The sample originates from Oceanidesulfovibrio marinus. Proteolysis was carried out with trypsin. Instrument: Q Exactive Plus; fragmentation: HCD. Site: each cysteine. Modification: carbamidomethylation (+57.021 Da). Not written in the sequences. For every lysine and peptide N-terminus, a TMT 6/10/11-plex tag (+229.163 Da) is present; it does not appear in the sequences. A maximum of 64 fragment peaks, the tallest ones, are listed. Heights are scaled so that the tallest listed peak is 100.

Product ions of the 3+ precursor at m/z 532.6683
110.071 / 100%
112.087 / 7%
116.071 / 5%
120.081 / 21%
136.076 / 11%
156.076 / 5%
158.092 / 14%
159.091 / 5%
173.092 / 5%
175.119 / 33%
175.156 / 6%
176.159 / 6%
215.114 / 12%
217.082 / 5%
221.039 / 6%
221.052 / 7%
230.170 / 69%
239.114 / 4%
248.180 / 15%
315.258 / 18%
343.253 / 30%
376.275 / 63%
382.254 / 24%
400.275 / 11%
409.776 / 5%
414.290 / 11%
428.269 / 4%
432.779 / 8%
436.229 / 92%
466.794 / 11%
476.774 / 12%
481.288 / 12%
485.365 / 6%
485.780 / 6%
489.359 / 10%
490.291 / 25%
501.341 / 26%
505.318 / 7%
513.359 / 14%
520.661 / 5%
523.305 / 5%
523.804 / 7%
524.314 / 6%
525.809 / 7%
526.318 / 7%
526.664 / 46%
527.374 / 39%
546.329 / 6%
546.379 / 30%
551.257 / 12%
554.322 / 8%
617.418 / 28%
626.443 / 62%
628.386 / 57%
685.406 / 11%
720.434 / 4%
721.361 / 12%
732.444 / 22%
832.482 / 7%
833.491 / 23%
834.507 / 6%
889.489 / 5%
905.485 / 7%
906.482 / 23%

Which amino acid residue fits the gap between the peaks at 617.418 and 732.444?
The observed gap, 115.026, agrees with the residue mass of aspartate (D), 115.027.

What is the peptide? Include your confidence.
LAIVHTDAGIK
Reliability: 0.99

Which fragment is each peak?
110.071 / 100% imm. H
112.087 / 7% unassigned
116.071 / 5% unassigned
120.081 / 21% unassigned
136.076 / 11% unassigned
156.076 / 5% unassigned
158.092 / 14% unassigned
159.091 / 5% unassigned
173.092 / 5% unassigned
175.119 / 33% unassigned
175.156 / 6% unassigned
176.159 / 6% unassigned
215.114 / 12% unassigned
217.082 / 5% internal TD
221.039 / 6% unassigned
221.052 / 7% unassigned
230.170 / 69% intact tag
239.114 / 4% internal HT
248.180 / 15% unassigned
315.258 / 18% a1
343.253 / 30% b1
376.275 / 63% y1
382.254 / 24% b5 2+
400.275 / 11% unassigned
409.776 / 5% unassigned
414.290 / 11% b2
428.269 / 4% unassigned
432.779 / 8% b6 2+
436.229 / 92% unassigned
466.794 / 11% unassigned
476.774 / 12% y7-H2O 2+
481.288 / 12% b7-H2O 2+
485.365 / 6% unassigned
485.780 / 6% y7 2+
489.359 / 10% y2
490.291 / 25% b7 2+
501.341 / 26% unassigned
505.318 / 7% unassigned
513.359 / 14% unassigned
520.661 / 5% unassigned
523.305 / 5% unassigned
523.804 / 7% unassigned
524.314 / 6% unassigned
525.809 / 7% b8 2+
526.318 / 7% unassigned
526.664 / 46% precursor-H2O 3+
527.374 / 39% b3
546.329 / 6% unassigned
546.379 / 30% y3
551.257 / 12% unassigned
554.322 / 8% b9 2+
617.418 / 28% y4
626.443 / 62% b4
628.386 / 57% unassigned
685.406 / 11% unassigned
720.434 / 4% unassigned
721.361 / 12% unassigned
732.444 / 22% y5
832.482 / 7% unassigned
833.491 / 23% y6
834.507 / 6% unassigned
889.489 / 5% unassigned
905.485 / 7% unassigned
906.482 / 23% unassigned